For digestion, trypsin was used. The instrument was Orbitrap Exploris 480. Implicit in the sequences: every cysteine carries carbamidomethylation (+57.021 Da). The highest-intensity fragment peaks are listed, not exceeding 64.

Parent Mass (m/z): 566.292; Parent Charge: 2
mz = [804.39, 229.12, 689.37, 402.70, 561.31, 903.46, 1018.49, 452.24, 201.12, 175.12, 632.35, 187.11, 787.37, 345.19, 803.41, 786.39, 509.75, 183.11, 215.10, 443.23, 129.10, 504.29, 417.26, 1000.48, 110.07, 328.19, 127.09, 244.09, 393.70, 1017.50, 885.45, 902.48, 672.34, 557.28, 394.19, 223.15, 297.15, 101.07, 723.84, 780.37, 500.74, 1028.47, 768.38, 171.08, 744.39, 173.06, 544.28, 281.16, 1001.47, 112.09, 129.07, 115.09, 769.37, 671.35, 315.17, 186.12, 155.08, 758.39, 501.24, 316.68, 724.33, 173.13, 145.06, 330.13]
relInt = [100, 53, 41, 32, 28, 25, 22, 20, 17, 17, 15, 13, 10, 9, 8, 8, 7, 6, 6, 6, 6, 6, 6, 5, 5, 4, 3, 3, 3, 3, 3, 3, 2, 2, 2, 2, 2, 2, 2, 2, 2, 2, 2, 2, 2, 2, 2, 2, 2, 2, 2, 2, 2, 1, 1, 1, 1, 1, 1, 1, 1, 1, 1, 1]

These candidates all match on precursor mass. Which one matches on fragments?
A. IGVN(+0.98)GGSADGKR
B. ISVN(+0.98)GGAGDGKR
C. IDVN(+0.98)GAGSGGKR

Final answer: C, IDVN(+0.98)GAGSGGKR. Totals of matched b and y ions: 3 for A, 4 for B and 17 for C.

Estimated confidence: high, 99%
Assigned peaks:
y9 804.39
b2 229.12
y8 689.37
y9 2+ 402.70
y6 561.31
y10 903.46
y11 1018.49
y10 2+ 452.24
a2 201.12
y1 175.12
y7 632.35
int. DV-CO 187.11
y9-NH3 787.37
y8 2+ 345.19
y9-H2O 786.39
y11 2+ 509.75
int. DV 215.10
y10-H2O 2+ 443.23
y5 504.29
y4 417.26
y11-H2O 1000.48
b3 328.19
int. N(+0.98)GA 244.09
y9-H2O 2+ 393.70
y10-H2O 885.45
y8-NH3 672.34
p-H2O 2+ 557.28
y9-NH3 2+ 394.19
int. GA-CO 101.07
y11-H2O 2+ 500.74
int. N(+0.98)G 173.06
y6-NH3 544.28
y6 2+ 281.16
y11-NH3 1001.47
immonium R-NH3 112.09
int. GA 129.07
y8-H2O 671.35
int. GK 186.12
y11-NH3 2+ 501.24
y7 2+ 316.68
int. GS 145.06
int. DVN(+0.98) 330.13